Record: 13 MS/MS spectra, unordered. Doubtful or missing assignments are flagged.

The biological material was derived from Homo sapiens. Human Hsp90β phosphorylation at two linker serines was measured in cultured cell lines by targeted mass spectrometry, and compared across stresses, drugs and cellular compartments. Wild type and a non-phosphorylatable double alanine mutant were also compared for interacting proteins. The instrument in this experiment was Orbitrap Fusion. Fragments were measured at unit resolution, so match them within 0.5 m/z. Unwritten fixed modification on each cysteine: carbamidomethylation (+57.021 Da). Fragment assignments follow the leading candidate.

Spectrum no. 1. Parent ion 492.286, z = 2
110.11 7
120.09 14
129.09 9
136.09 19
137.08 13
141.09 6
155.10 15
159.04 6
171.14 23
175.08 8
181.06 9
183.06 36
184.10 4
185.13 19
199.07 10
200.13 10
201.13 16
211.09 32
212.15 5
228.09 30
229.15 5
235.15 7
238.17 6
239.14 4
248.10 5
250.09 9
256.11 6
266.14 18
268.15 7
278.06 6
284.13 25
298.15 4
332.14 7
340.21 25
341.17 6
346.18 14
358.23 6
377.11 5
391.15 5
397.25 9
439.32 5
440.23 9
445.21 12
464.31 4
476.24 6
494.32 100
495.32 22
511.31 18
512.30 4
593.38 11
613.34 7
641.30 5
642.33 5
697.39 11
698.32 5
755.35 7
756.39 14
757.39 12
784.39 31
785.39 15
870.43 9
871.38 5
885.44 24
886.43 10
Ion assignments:
- 136.09: immonium Y
- 155.10: y1
- 211.09: b2-NH3
- 228.09: b2
- 266.14: y2-H2O
- 284.13: y2
- 391.15: b3
- 397.25: y3
- 476.24: y4-H2O
- 494.32: y4
- 495.32: y4 isotope
- 593.38: y5
- 756.39: y6
- 870.43: y7
- 871.38: y7 isotope
Best hit: LNYVPLEK[Label:13C(6)15N(2)], confident
Molecular formula: C40[13C]6H74N8[15N]2O13 | Bond coverage: 7 of 7 | Measured neutral mass: 982.557 Da

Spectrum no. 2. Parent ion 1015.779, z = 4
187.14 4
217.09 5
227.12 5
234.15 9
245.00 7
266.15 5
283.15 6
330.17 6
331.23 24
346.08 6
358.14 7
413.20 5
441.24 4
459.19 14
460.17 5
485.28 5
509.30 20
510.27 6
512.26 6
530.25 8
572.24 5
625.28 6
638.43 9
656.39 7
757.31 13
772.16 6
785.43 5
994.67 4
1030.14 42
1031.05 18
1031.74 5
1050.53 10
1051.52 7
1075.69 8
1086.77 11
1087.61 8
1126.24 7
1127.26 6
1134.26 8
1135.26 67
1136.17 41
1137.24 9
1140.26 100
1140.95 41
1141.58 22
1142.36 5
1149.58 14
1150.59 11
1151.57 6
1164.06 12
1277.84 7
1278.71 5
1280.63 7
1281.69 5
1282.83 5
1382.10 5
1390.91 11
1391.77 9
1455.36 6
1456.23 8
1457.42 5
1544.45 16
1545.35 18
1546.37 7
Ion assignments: none made
Best hit: no confident match
Measured neutral mass: 4059.087 Da

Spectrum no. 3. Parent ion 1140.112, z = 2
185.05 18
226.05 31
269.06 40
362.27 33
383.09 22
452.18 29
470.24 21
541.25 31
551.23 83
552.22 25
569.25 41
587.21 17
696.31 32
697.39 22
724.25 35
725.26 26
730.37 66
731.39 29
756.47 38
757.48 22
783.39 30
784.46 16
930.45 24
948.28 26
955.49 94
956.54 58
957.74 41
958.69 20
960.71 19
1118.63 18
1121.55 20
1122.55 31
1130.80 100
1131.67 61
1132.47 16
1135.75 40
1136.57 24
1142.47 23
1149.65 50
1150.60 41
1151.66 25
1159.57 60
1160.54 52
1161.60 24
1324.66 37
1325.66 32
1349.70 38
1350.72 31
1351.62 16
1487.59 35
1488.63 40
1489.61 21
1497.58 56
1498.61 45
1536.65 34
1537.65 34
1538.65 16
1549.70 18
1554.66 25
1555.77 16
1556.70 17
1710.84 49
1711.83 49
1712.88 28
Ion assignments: none made
Best hit: unassigned
Measured neutral mass: 2278.209 Da

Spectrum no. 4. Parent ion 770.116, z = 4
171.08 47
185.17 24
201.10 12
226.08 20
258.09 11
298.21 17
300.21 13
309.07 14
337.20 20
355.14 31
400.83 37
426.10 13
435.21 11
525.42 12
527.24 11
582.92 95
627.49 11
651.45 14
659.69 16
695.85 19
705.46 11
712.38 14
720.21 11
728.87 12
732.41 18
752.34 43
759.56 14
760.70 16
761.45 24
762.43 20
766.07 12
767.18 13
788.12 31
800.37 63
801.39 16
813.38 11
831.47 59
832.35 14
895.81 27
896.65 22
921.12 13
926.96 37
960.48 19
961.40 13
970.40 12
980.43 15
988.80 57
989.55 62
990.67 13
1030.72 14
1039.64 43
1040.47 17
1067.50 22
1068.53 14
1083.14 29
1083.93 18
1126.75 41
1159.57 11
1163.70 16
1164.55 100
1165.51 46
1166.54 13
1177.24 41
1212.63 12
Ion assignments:
- 171.08: b2
- 185.17: y1
- 300.21: b3
- 400.83: y6++
- 435.21: y3
- 582.92: y10++
- 651.45: y11++
- 752.34: b16++
- 759.56: y13++
- 788.12: y14++
- 800.37: y6
- 801.39: y6 isotope
- 831.47: y15++
- 895.81: y16++
- 926.96: y27+++
- 960.48: y17++
- 970.40: y8
- 988.80: y18++
- 1039.64: y19++
- 1067.50: y9
- 1068.53: y9 isotope
- 1083.14: y20++
- 1126.75: y21++
- 1164.55: y10
- 1165.51: y10 isotope
- 1177.24: y22++
- 1212.63: y23++
Best hit: VAEPGAEATSSTGEESGSEHPPAVPMHNK[Label:13C(6)15N(2)]R[Label:13C(6)15N(4)], confident
Molecular formula: C114[13C]12H199N33[15N]6O48S | Bond coverage: 20 of 29 | Measured neutral mass: 3076.435 Da

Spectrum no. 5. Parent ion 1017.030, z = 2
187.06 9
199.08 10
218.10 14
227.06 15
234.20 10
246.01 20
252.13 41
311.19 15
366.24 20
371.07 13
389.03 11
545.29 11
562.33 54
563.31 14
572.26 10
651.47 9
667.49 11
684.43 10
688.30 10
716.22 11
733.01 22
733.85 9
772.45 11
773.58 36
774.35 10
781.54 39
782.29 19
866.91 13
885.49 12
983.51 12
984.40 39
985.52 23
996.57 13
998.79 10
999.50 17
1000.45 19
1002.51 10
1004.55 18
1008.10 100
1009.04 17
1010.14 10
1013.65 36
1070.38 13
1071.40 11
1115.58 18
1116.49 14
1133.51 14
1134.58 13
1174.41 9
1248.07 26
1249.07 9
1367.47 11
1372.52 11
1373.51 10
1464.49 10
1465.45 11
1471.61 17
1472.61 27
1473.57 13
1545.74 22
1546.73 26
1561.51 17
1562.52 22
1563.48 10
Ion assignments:
- 187.06: b2
- 234.20: y2-H2O
- 252.13: y2
- 366.24: y3
- 371.07: b4-H2O
- 389.03: b4
- 545.29: y5-NH3
- 562.33: y5
- 563.31: y5 isotope
- 667.49: y12++
- 773.58: y14++
- 996.57: y9
- 1008.10: parent-H2O++
- 1133.51: y10
- 1174.41: b11
- 1372.52: b13
- 1373.51: b13 isotope
- 1471.61: b14
- 1545.74: y14
- 1546.73: y14 isotope
Best hit: GEDSVPDTVHHVVVPVNPK[Label:13C(6)15N(2)], confident
Molecular formula: C83[13C]6H141N23[15N]2O29 | Bond coverage: 11 of 18 | Measured neutral mass: 2032.045 Da

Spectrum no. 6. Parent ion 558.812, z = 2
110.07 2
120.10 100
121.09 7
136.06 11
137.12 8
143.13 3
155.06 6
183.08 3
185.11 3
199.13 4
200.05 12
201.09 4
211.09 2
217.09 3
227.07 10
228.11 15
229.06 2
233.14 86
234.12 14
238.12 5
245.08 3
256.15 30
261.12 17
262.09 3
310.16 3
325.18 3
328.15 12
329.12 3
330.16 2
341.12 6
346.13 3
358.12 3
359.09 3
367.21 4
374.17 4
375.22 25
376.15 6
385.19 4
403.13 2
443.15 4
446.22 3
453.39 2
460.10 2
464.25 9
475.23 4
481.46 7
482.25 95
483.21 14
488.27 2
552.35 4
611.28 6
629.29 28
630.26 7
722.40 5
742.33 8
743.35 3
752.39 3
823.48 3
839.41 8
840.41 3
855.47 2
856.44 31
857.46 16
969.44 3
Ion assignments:
- 155.06: y1
- 233.14: a2
- 238.12: y2-H2O
- 256.15: y2
- 261.12: b2
- 358.12: b3-NH3
- 367.21: y3-H2O
- 375.22: b3
- 376.15: b3 isotope
- 385.19: y3
- 464.25: y4-H2O
- 482.25: y4
- 483.21: y4 isotope
- 488.27: b4
- 611.28: y5-H2O
- 629.29: y5
- 630.26: y5 isotope
- 742.33: y6
- 743.35: y6 isotope
- 839.41: y7-NH3
- 840.41: y7-NH3 isotope
- 856.44: y7
- 857.46: y7 isotope
- 969.44: y8
Best hit: FINLFPETK[Label:13C(6)15N(2)], confident
Molecular formula: C48[13C]6H81N9[15N]2O14 | Bond coverage: 8 of 8 | Measured neutral mass: 1115.609 Da

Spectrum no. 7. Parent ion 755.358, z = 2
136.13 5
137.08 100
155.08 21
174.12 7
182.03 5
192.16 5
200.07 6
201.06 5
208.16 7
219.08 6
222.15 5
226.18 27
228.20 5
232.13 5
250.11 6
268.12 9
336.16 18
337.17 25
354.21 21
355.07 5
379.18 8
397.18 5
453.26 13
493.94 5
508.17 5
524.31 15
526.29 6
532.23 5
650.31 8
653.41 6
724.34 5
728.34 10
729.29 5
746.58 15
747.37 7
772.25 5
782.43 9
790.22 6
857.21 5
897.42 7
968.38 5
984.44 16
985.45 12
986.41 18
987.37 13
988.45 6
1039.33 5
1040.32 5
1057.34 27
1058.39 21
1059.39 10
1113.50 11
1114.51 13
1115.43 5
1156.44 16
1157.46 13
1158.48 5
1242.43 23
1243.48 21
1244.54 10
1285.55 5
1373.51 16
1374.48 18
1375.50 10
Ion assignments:
- 137.08: y1-H2O
- 155.08: y1
- 208.16: y2-H2O
- 226.18: y2
- 250.11: b2-H2O
- 268.12: b2
- 336.16: y3-H2O
- 337.17: y3-NH3
- 354.21: y3
- 355.07: y3 isotope
- 379.18: b3-H2O
- 397.18: b3
- 453.26: y4
- 508.17: b4-H2O
- 524.31: y5
- 526.29: b4
- 653.41: y6
- 728.34: b6
- 729.29: b6 isotope
- 746.58: parent-H2O++
- 782.43: y7
- 857.21: b7
- 897.42: y8
- 968.38: b8-H2O
- 984.44: y9
- 985.45: y9 isotope
- 986.41: b8
- 987.37: b8 isotope
- 1039.33: b9-H2O
- 1057.34: b9
- 1058.39: b9 isotope
- 1113.50: y10
- 1156.44: b10
- 1157.46: b10 isotope
- 1242.43: y11
- 1243.48: y11 isotope
- 1373.51: y12
Best hit: K[Label:13C(6)15N(2)]MEESDEEAVQAK[Label:13C(6)15N(2)], confident
Molecular formula: C48[13C]12H100N12[15N]4O26S | Bond coverage: 12 of 12 | Measured neutral mass: 1508.701 Da

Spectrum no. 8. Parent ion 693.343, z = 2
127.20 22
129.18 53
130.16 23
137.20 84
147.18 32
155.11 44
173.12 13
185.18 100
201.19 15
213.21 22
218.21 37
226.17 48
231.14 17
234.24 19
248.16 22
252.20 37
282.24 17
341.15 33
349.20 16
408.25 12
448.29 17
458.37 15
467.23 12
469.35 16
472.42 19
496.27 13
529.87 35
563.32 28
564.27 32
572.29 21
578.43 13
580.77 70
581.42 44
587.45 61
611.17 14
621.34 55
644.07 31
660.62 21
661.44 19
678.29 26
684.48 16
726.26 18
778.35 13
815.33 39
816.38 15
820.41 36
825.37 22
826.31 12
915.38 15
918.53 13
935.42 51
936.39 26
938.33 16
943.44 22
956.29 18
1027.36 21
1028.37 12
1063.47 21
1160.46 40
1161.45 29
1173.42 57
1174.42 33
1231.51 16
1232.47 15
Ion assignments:
- 127.20: a2
- 155.11: b2
- 185.18: y1
- 226.17: b3
- 282.24: y2
- 467.23: y5
- 564.27: y6
- 580.77: y12++
- 621.34: y7
- 684.48: parent-H2O++
- 820.41: y9
- 935.42: y10
- 936.39: y10 isotope
- 1063.47: y11
- 1160.46: y12
- 1161.45: y12 isotope
- 1231.51: y13
- 1232.47: y13 isotope
Best hit: GPAPQDQAGPGGAPR[Label:13C(6)15N(4)], confident
Molecular formula: C51[13C]6H90N16[15N]4O20 | Bond coverage: 10 of 14 | Measured neutral mass: 1384.671 Da

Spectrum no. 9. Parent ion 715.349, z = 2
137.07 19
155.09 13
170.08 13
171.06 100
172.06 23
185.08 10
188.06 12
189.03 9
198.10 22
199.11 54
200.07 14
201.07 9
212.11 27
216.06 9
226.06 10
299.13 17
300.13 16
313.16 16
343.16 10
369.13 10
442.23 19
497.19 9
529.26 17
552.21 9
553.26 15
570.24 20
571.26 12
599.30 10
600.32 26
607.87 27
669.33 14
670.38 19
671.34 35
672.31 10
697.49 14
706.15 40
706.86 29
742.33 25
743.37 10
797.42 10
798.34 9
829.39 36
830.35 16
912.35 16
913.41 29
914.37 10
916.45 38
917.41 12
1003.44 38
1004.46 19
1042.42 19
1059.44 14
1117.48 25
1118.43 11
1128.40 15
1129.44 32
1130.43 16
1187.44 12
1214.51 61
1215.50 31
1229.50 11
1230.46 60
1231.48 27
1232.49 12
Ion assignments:
- 185.08: y1
- 188.06: a2
- 198.10: b2-H2O
- 199.11: b2-NH3
- 216.06: b2
- 313.16: b3
- 343.16: y3
- 442.23: y4
- 497.19: b5-NH3
- 529.26: y5
- 600.32: y6
- 607.87: y13++
- 671.34: y7
- 672.31: y7 isotope
- 706.15: parent-H2O++
- 742.33: y8
- 743.37: y8 isotope
- 829.39: y9
- 916.45: y10
- 917.41: y10 isotope
- 1003.44: y11
- 1004.46: y11 isotope
- 1059.44: a12
- 1117.48: y12
- 1118.43: y12 isotope
- 1214.51: y13
- 1215.50: y13 isotope
Best hit: QSPNSSSAAASVASR[Label:13C(6)15N(4)], confident
Molecular formula: C49[13C]6H94N16[15N]4O24 | Bond coverage: 12 of 14 | Measured neutral mass: 1428.683 Da

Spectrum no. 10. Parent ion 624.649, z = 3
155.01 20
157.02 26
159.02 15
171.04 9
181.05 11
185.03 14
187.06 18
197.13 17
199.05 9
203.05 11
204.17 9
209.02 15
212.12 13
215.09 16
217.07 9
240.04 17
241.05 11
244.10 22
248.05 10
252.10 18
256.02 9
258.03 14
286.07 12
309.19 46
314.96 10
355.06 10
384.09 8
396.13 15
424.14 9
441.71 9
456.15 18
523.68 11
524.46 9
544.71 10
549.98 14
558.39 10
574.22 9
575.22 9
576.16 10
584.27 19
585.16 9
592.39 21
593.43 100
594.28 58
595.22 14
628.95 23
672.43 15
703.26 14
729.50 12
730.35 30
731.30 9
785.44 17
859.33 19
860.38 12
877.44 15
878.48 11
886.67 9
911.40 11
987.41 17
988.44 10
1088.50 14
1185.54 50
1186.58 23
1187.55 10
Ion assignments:
- 155.01: y1
- 157.02: b2
- 212.12: y2
- 258.03: a3
- 286.07: b3
- 309.19: y3
- 396.13: y4
- 544.71: y10++
- 593.43: y11++
- 594.28: y6
- 595.22: y6 isotope
- 628.95: y12++
- 672.43: y13++
- 730.35: y7
- 731.30: y7 isotope
- 859.33: y8 or b17++
- 987.41: y9
- 988.44: y9 isotope
- 1088.50: y10
- 1185.54: y11
- 1186.58: y11 isotope
Best hit: VGEQDSAPTQEK[Label:13C(6)15N(2)]PTSPGK[Label:13C(6)15N(2)], confident
Molecular formula: C65[13C]12H126N18[15N]4O31 | Bond coverage: 13 of 17 | Measured neutral mass: 1870.925 Da

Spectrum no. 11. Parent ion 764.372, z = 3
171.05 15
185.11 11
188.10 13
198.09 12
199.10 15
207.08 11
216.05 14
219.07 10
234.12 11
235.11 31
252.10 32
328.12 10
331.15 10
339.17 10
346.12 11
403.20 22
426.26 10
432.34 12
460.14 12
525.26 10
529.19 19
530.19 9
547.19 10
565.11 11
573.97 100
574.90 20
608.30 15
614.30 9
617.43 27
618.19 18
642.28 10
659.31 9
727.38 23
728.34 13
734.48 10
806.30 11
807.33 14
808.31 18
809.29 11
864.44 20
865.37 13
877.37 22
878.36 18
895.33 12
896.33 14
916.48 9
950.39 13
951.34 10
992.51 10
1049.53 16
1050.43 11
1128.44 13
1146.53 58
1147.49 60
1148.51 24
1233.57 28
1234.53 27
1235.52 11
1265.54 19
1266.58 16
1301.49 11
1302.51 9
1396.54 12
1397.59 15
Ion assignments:
- 188.10: a2
- 198.09: b2-H2O
- 216.05: b2
- 234.12: y2-H2O
- 235.11: y2-NH3
- 252.10: y2
- 339.17: y3
- 346.12: b3-NH3
- 426.26: y4
- 460.14: b5-NH3
- 525.26: y11++
- 547.19: b6-NH3
- 573.97: y12++
- 608.30: y13-H2O++
- 617.43: y13++
- 659.31: b7-H2O
- 727.38: y7
- 728.34: y7 isotope
- 734.48: y15++
- 806.30: b8-H2O
- 807.33: b8-NH3
- 864.44: y8
- 865.37: y8 isotope
- 877.37: b9-H2O or b18++
- 895.33: b9
- 992.51: y10
- 1049.53: y11
- 1050.43: y11 isotope
- 1146.53: y12
- 1233.57: y13
- 1396.54: y14
Best hit: QSFGGSLFAYSPGGAHGMLSSPK[Label:13C(6)15N(2)], confident
Molecular formula: C96[13C]6H151N25[15N]2O31S | Bond coverage: 12 of 22 | Measured neutral mass: 2290.094 Da

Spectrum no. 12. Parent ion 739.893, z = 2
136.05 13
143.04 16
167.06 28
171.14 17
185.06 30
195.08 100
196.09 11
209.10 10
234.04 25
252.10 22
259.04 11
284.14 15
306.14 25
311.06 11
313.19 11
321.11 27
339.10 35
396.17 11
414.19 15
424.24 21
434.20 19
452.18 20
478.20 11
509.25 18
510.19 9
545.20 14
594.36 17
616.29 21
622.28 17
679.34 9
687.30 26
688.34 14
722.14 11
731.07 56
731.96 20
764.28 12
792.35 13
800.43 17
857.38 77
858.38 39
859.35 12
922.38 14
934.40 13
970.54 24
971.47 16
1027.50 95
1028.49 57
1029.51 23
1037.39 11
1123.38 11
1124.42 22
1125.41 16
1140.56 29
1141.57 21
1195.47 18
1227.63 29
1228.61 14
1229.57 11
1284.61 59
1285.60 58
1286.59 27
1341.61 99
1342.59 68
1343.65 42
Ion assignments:
- 167.06: a2 or y1-H2O
- 185.06: y1
- 195.08: b2
- 234.04: b3-H2O
- 252.10: b3
- 311.06: a4
- 321.11: b4-H2O
- 339.10: b4
- 396.17: y4-H2O
- 414.19: y4
- 424.24: a5
- 434.20: b5-H2O
- 452.18: b5
- 509.25: b6
- 545.20: y5
- 594.36: a7
- 616.29: y6
- 622.28: b7
- 679.34: b8
- 687.30: y7
- 688.34: y7 isotope
- 731.07: parent-H2O++
- 792.35: b9
- 800.43: y8
- 857.38: y9
- 858.38: y9 isotope
- 934.40: b11
- 970.54: y10
- 971.47: y10 isotope
- 1027.50: y11
- 1028.49: y11 isotope
- 1140.56: y12
- 1141.57: y12 isotope
- 1227.63: y13
- 1228.61: y13 isotope
- 1284.61: y14
- 1285.60: y14 isotope
- 1341.61: y15
- 1342.59: y15 isotope
Best hit: HGGSLGLGLAAMGTAR[Label:13C(6)15N(4)], confident
Molecular formula: C55[13C]6H105N17[15N]4O19S | Bond coverage: 13 of 15 | Measured neutral mass: 1477.771 Da

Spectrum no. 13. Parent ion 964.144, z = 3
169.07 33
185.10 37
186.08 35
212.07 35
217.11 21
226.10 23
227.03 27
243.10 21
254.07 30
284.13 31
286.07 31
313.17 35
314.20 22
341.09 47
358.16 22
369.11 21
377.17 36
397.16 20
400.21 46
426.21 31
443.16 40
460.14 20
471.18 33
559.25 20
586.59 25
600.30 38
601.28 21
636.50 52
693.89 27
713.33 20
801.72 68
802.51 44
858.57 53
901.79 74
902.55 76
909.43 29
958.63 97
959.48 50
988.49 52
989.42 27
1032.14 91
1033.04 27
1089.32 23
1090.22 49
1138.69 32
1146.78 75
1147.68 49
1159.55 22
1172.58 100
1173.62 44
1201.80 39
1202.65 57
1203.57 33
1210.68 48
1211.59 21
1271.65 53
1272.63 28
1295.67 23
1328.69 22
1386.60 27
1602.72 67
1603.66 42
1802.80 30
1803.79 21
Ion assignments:
- 212.07: y2
- 313.17: y3
- 341.09: b4-NH3
- 358.16: b4 or y7++
- 400.21: y4
- 471.18: b5
- 600.30: y6
- 636.50: y12++
- 693.89: y13++
- 713.33: b7
- 858.57: y16++
- 901.79: y17++
- 909.43: y9
- 958.63: y18++
- 1032.14: y19++
- 1089.32: y20++
- 1146.78: y21++
- 1172.58: y11
- 1173.62: y11 isotope
- 1210.68: y22++
- 1271.65: y12
- 1272.63: y12 isotope
- 1295.67: y24++
- 1386.60: y13
- 1602.72: y15
- 1603.66: y15 isotope
- 1802.80: y17
- 1803.79: y17 isotope
Best hit: GQDGLQNDFLSISEDVPR[Label:13C(6)15N(4)]PPDTVSTGK[Label:13C(6)15N(2)], confident
Molecular formula: C110[13C]12H194N28[15N]6O46 | Bond coverage: 17 of 26 | Measured neutral mass: 2889.410 Da